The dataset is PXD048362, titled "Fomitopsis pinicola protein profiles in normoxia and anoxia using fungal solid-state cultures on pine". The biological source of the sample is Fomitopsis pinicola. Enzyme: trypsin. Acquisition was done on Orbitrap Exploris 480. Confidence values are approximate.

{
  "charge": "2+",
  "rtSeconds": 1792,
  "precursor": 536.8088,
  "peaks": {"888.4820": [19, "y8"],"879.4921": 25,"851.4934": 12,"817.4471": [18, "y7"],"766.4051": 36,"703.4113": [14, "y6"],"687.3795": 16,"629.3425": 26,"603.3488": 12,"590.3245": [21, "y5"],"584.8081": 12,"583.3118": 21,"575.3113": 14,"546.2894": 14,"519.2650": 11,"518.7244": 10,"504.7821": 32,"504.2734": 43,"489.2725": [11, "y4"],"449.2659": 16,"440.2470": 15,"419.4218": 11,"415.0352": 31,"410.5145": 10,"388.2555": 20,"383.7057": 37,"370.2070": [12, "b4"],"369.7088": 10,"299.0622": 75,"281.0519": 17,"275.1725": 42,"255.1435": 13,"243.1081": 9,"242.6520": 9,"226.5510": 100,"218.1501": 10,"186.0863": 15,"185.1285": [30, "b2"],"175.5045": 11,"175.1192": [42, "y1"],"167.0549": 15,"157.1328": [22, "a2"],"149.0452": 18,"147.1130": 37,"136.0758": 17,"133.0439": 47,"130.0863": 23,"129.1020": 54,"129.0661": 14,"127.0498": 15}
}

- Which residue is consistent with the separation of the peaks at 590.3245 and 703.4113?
  gap=113.0868; residue=leucine or isoleucine (L/I); residue mass=113.0841

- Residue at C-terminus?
  Arginine, R.

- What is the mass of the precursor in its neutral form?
  A neutral mass of 1071.603 Da follows from (m/z − 1.00728) × 2.

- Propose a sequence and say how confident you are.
  LAANLTSQVR, probability 99%

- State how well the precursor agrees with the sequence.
  The deviation from the calculated m/z of 536.8091 is -0.6 ppm.

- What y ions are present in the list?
  y1, y4, y5, y6, y7 and y8.

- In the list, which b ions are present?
  b2 and b4.

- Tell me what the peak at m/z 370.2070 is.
  What appears at m/z 370.2070 is b4, namely the first 4 residues (LAAN), charge 1+.